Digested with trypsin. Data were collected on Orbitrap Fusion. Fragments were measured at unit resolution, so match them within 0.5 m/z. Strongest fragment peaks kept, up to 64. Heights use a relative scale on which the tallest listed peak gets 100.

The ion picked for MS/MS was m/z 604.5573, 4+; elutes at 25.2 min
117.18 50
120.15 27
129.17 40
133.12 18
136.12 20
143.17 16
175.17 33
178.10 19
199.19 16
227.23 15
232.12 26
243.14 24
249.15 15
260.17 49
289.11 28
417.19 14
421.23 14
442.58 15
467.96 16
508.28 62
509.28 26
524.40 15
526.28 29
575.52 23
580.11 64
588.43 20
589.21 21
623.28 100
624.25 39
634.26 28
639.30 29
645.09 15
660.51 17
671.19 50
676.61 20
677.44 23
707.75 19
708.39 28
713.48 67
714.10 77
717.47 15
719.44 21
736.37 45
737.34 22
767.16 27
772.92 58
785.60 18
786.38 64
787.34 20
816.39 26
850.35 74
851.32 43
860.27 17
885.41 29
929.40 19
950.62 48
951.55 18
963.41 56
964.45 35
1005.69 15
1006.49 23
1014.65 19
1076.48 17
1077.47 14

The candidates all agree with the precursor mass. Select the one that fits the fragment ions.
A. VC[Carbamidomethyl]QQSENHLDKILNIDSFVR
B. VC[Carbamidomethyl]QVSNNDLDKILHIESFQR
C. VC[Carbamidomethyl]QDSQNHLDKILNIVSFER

VC[Carbamidomethyl]QQSENHLDKILNIDSFVR, option A. b and y ion matches: 18 for A, 6 for B and 7 for C.

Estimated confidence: very strong
Annotation: 120.15 (imm. F) | 175.17 (y(1)) | 232.12 (a(2)) | 260.17 (b(2)) | 421.23 (y(3)) | 508.28 (y(4)) | 509.28 (y(4) 13C) | 623.28 (y(5)) | 624.25 (y(5) 13C) | 634.26 (y(16)^3+) | 660.51 (y(11)^2+) | 719.44 (y(6)-17 or y(18)^3+) | 736.37 (y(6)) | 737.34 (y(6) 13C) | 772.92 (y(19)^3+) | 785.60 (y(13)^2+) | 850.35 (y(7)) | 851.32 (y(7) 13C) | 950.62 (y(16)^2+) | 963.41 (y(8)) | 964.45 (y(8) 13C) | 1014.65 (y(17)^2+) | 1076.48 (y(9)) | 1077.47 (y(9) 13C)